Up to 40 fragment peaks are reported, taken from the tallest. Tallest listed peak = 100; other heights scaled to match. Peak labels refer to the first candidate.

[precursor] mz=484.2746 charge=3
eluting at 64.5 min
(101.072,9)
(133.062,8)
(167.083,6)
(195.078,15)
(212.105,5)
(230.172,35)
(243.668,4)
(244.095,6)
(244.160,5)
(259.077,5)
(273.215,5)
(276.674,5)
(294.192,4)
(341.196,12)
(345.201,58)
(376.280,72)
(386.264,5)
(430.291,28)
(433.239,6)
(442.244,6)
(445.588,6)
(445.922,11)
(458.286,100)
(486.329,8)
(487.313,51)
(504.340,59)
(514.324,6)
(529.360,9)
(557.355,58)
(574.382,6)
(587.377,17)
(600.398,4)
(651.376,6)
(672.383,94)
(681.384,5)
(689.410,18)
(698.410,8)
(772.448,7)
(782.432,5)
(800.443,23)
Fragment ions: 101.072 [imm. Q], 230.172 [intact tag], 244.095 [internal DQ], 244.160 [y2-NH3²⁺], 345.201 [b1], 376.280 [y1], 430.291 [a2], 458.286 [b2], 486.329 [y2-H2O], 487.313 [y2-NH3], 504.340 [y2], 529.360 [a3], 557.355 [b3], 587.377 [y3-CH4SO], 651.376 [y3], 672.383 [b4], 772.448 [a5], 782.432 [b5-H2O], 800.443 [b5]
Possible sequences:
1. [TMT6plex]-DIVDQM[Oxidation]QK[TMT6plex], 99%
Modified residues: a TMT 6/10/11-plex tag on the N-terminus, oxidation on M6 and a TMT 6/10/11-plex tag on K8 | Matched intensity: 81% | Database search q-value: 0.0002 | Species: Desulfitobacterium hafniense

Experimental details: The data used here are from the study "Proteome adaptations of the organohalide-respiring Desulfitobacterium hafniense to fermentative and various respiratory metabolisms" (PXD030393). This sample is of Desulfitobacterium hafniense DCB-2 origin. Protein digestion was performed with trypsin. Instrument: Orbitrap Fusion Lumos, HCD.